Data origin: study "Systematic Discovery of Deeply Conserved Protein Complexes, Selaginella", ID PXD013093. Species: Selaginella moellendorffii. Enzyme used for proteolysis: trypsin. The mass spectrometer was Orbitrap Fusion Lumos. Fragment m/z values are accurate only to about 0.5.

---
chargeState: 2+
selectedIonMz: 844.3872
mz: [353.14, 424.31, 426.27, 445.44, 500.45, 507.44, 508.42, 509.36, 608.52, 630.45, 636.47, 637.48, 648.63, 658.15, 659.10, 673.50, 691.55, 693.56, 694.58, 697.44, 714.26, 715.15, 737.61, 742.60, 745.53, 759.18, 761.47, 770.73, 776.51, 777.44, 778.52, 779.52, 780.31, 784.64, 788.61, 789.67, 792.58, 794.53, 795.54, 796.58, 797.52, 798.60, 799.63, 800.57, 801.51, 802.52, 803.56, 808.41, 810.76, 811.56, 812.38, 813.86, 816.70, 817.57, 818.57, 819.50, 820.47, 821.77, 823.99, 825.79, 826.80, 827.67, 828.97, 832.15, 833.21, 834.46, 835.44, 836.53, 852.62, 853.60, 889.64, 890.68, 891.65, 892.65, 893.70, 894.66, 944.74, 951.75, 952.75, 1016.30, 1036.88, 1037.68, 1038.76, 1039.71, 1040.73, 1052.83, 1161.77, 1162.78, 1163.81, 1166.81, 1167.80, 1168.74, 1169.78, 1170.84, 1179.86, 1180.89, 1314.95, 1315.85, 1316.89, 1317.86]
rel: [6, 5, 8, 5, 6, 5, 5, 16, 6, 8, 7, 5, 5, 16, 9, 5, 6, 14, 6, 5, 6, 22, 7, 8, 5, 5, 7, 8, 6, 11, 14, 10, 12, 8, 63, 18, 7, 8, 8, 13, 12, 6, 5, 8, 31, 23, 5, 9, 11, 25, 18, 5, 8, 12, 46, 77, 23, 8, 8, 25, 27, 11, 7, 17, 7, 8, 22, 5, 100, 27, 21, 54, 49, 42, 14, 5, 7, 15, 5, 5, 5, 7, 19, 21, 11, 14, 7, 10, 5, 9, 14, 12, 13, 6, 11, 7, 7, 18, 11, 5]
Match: YNDENTVPFVTM[Oxidation]NK 99%
Molecular formula: C73H110N18O26S
Theoretical neutral mass: 1686.7559 Da
Bonds covered: 3 of 13
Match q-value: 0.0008
Labelled peaks: {"y4": 509.36, "y7-H2O": 834.46, "y7": 852.62, "y7 iso1": 853.60, "y10": 1166.81}